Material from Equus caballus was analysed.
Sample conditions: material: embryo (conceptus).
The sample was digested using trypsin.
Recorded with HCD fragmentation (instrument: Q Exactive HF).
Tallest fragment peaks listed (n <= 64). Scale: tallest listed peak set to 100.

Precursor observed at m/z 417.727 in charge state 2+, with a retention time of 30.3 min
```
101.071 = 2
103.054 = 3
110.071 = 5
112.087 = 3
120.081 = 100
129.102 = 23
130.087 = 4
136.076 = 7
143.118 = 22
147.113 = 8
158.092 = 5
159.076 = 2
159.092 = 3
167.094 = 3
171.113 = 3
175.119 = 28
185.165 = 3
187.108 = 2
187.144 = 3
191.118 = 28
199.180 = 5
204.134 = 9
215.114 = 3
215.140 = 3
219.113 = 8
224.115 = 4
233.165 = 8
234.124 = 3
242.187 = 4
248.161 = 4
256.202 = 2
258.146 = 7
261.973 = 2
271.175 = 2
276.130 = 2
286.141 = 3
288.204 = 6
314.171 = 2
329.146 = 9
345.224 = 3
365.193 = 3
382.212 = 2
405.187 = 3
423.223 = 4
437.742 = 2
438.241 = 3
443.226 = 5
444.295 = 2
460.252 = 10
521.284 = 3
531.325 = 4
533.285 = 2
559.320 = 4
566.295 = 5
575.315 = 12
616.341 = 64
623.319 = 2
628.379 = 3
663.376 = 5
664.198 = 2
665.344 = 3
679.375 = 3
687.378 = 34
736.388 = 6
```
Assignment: FAGVD(+57.02)IR
Probability correct: 75%
Ions assigned:
112.09 R-NH3 immonium
120.08 F immonium
158.09 y1-NH3
175.12 y1
191.12 a2
219.11 b2
258.15 int(D(+57.02)I-CO)
271.18 y2-NH3
286.14 int(D(+57.02)I)
288.20 y2
329.15 int(GVD(+57.02))
443.23 y3-NH3
460.25 y3
559.32 y4
616.34 y5
687.38 y6